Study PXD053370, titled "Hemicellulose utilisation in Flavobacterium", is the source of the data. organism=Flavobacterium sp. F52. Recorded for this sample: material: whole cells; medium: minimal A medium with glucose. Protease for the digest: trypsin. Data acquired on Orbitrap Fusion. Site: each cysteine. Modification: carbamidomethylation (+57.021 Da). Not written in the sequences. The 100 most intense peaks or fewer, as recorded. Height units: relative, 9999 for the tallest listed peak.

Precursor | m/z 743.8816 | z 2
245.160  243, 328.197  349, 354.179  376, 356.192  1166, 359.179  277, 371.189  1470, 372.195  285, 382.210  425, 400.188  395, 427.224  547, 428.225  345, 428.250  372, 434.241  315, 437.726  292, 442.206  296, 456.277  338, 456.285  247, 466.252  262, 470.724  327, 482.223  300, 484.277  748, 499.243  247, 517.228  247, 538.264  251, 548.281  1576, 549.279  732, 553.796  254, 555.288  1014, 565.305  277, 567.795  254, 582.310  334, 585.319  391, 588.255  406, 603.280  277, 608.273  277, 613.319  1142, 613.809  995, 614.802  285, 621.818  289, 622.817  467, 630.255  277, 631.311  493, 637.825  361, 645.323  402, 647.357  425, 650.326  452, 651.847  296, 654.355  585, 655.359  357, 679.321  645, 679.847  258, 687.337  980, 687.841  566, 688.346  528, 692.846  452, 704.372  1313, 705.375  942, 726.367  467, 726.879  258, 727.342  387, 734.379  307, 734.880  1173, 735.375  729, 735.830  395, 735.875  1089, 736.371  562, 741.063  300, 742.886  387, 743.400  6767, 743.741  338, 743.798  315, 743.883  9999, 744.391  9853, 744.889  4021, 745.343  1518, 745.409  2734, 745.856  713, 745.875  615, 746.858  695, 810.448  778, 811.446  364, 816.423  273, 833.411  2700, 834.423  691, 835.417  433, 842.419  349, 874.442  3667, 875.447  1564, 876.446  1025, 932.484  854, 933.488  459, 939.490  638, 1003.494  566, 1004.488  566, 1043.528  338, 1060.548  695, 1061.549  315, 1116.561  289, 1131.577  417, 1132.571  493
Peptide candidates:
1. LEQLEPM(+15.99)EVVQR, probability 0.90
PTMs: oxidation on M7
Matched intensity: 50%
Bonds covered: 5 of 11
Protein: Cysteine--tRNA ligase (cysS, A0ABY0LMX5)
Measured neutral mass: 1485.749 Da
Stretches of unproven order: P6-R12
Fragment assignments: 874.442 is y7, 437.726 is y7(2+), 1003.494 is y8, 1116.561 is y9, 622.817 is y10(2+), 687.337 is y11(2+), 371.189 is b3, 484.277 is b4, 613.319 is b5, 810.448 is y7-64, 939.490 is y8-64, 613.809 is y10-18(2+), 456.277 is a4, 585.319 is a5, 734.880 is parent-18(2+), 743.883 is parent(2+), 372.195 is b3 iso1, 687.841 is y11(2+) iso1, 688.346 is y11(2+) iso2, 735.375 is parent-18(2+) iso1, 735.875 is parent-18(2+) iso2, 736.371 is parent-18(2+) iso3, 744.391 is parent(2+) iso1, 744.889 is parent(2+) iso2, 811.446 is y7-64 iso1, 875.447 is y7 iso1, 876.446 is y7 iso2, 1004.488 is y8 iso1